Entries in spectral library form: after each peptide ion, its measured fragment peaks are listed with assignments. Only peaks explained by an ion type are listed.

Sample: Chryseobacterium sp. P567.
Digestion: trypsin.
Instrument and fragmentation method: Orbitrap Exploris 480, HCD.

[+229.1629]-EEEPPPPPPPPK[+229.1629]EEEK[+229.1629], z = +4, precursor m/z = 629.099
167.118	6	int PP-CO
195.113	10	int PP
227.103	2	int EP
230.170	8	tag ion
359.213	4	b1
376.276	3	y1
438.927	5	y7³⁺
460.261	2	a2
471.277	10	y8³⁺
488.255	12	b2
503.629	8	y9³⁺
505.320	2	y2
535.980	4	y10³⁺
568.331	3	y11³⁺
589.304	5	a3
599.288	8	b3-H2O
609.361	13	y6²⁺
617.298	100	b3
634.362	2	y3
657.887	51	y7²⁺
696.341	2	b4-H2O
706.413	76	y8²⁺
714.350	38	b4
754.939	53	y9²⁺
763.405	2	y4
803.465	18	y10²⁺
811.404	2	b5
851.991	3	y11²⁺
1217.713	6	y6
1314.767	12	y7
1411.821	8	y8
1508.872	2	y9
Assignment confidence: firm, 99%

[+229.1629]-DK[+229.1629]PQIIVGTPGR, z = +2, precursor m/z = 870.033
112.087	3	immonium R-NH3
157.109	3	y1-H2O
175.119	12	y1
230.170	31	tag ion
312.166	19	y3-NH3
329.193	15	y3
345.197	20	b1
430.241	3	y4
487.262	8	y5
577.370	18	b6²⁺
586.330	6	y6
626.905	11	b7²⁺
655.416	14	b8²⁺
674.459	9	a2
688.932	3	y11-H2O²⁺
696.936	4	b9-H2O²⁺
697.937	100	y11²⁺
699.414	5	y7
702.454	21	b2
705.938	13	b9²⁺
812.496	3	y8
861.026	30	p-H2O²⁺
927.565	5	b4
1012.654	4	a5
1037.608	33	y10
1040.649	11	b5
1153.731	12	b6
1252.802	9	b7
1309.824	5	b8
1382.870	3	a9
1394.865	16	y11
1410.876	9	b9
Assignment confidence: firm, 99%